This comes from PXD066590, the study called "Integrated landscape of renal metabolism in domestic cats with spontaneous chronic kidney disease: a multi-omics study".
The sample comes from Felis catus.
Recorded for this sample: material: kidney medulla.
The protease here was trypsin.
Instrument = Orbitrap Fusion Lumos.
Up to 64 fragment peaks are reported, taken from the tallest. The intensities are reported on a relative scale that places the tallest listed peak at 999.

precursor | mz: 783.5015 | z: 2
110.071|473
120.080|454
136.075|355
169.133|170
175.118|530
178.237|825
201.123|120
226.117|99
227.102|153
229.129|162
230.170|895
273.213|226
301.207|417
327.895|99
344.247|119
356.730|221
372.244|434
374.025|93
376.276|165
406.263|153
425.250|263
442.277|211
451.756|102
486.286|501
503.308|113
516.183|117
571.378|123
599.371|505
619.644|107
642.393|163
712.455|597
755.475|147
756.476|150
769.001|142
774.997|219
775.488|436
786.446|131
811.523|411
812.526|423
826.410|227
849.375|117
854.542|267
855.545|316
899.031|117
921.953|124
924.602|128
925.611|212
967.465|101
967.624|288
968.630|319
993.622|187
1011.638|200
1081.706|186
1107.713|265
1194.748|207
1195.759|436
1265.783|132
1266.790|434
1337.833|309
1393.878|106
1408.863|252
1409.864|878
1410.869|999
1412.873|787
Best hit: [TMT6plex]-AANLIVLSLPVAR (99%)
Mods: a TMT 6/10/11-plex tag on the N-terminus; Molecular formula: C69[13C]4H129N18[15N]O18; Calculated mass: 1564.9868 Da; Mass error: +1.1 ppm; Explained intensity: 42%; Cleavages seen: 10 of 12; Precursor neutral mass: 1564.988 Da; Residues whose order the peaks leave open: P10-A12
Peak identities:
y1: 175.12
y4: 442.28
y6: 642.39
y7: 755.48
y8: 854.54
y9: 967.62
y11: 1194.75
y12: 1265.78
b1: 301.21
b2: 372.24
b3: 486.29
b4: 599.37
b5: 712.46
b6: 811.52
b7: 924.60
b8: 1011.64
y2-NH3: 229.13
y4-NH3: 425.25
b8-H2O: 993.62
a1: 273.21
a2: 344.25
a4: 571.38
cleaved tag: 230.17
b6 iso1: 812.53
y9 iso1: 968.63